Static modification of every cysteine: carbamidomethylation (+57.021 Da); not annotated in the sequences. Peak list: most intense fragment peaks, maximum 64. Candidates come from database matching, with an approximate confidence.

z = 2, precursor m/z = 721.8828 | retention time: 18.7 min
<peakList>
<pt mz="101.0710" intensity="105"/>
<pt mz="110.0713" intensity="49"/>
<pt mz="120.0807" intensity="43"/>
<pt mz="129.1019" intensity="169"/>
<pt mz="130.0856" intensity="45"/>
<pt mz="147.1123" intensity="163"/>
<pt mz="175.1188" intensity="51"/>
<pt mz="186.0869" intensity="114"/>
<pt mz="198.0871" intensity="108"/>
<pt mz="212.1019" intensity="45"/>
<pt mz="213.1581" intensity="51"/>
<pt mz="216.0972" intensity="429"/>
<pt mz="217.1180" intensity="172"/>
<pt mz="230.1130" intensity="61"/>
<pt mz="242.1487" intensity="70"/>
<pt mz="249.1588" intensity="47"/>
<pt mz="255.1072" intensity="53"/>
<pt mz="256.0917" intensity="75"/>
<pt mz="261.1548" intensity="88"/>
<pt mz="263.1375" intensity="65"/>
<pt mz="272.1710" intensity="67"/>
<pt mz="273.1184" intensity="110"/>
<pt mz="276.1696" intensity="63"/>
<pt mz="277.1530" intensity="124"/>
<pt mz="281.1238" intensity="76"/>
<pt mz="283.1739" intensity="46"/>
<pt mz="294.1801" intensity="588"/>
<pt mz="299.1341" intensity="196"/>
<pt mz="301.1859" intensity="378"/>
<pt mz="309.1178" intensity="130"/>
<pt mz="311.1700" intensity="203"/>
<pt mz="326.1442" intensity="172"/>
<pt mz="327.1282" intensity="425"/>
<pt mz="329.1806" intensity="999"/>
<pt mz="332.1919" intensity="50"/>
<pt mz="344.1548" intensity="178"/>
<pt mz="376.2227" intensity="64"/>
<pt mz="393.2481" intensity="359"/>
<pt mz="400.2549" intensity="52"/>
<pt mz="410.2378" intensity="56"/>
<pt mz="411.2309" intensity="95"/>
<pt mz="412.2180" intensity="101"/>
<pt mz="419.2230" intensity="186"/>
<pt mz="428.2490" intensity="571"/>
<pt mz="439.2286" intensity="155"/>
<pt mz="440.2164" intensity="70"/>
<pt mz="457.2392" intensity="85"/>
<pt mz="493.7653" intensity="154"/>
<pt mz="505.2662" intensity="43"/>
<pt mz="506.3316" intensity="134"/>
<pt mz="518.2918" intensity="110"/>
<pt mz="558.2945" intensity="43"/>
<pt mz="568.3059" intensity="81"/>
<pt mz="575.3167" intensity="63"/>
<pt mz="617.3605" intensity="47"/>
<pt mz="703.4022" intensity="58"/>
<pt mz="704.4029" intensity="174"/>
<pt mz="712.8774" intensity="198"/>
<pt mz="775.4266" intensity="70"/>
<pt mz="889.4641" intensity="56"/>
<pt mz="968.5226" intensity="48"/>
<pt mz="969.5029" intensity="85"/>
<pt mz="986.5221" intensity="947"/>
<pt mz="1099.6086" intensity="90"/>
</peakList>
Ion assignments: y1 +K (147.1123) | y2 +N (261.1548) | y3 +A (332.1919) | y4 +S (419.2230) | y5 +V (518.2918) | y6 +V (617.3605) | y8 +GT (775.4266) | y9 +N (889.4641) | y10 +P (986.5221) | y10^2 (493.7653) | y11 +L (1099.6086) | b2 +QG (186.0869) | b3 +S (273.1184) | b4 +A (344.1548) | b5 +L (457.2392) | y1-H2O (129.1019) | y1-NH3 (130.0856) | y10-NH3 (969.5029) | b3-H2O (255.1072) | b3-NH3 (256.0917) | b4-H2O (326.1442) | b4-NH3 (327.1282) | b5-H2O (439.2286) | b5-NH3 (440.2164) | a1 (101.0710) | precursor-H2O^2 (712.8774) | GSA-H2O internal (198.0871) | GSA internal (216.0972) | GSAL internal (329.1806) | PNGTVV internal (568.3059)
Ranked matches: {"QGSALPNGTVVSANK": "99%"}
Modifications: none
Precursor mass error: -1.0 ppm
Intensity explained: 56%
Bonds covered: 12 of 14
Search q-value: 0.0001

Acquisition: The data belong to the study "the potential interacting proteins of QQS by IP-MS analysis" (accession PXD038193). Sample from Arabidopsis thaliana. Experimental condition: material: anthers; time: flower stage 12-15; genotype: QQS overexpression (35S:QQS-GFP); extract: anti-GFP immunoprecipitation. Proteins were digested with trypsin. Recorded with HCD fragmentation (instrument: LTQ).